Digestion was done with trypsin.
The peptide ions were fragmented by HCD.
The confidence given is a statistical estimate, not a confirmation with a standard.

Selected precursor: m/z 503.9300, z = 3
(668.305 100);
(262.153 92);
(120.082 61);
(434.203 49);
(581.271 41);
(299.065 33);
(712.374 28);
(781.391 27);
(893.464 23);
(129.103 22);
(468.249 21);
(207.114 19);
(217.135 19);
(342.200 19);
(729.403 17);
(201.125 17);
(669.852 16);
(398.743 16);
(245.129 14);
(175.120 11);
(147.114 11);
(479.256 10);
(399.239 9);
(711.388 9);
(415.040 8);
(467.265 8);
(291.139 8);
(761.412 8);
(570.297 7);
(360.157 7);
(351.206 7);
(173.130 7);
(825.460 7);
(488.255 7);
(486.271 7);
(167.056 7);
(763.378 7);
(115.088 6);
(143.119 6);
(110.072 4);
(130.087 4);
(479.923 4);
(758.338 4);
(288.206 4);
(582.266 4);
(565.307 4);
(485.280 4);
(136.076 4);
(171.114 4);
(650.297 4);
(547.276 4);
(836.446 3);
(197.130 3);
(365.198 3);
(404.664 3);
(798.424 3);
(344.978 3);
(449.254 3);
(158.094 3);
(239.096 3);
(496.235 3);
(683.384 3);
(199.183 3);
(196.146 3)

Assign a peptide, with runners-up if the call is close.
{"QLKDPFLSFGDSR": "99%"}

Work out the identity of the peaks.
y1 at 175.120, y2 at 262.153, y4 at 434.203, y5 at 581.271, y5++ at 291.139, y6 at 668.305, y7 at 781.391, b4 at 485.280, b6 at 729.403, y1-NH3 at 158.094, y2-NH3 at 245.129, y3-NH3 at 360.157, y6-H2O at 650.297, y7-H2O at 763.378, b4-H2O at 467.265, b4-NH3 at 468.249, b5-NH3 at 565.307, b6-H2O at 711.388, b6-NH3 at 712.374, b7-NH3 at 825.460, int LS-CO at 173.130, int LS at 201.125, int KDPF at 488.255, imm F at 120.082

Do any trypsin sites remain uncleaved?
Count: 1. Location: after K3.

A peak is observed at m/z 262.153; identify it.
m/z 262.153, ion y2, the last 2 residues (SR), charge 1+.

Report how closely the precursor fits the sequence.
Since the calculated m/z is 503.9281, the error works out to +3.9 ppm.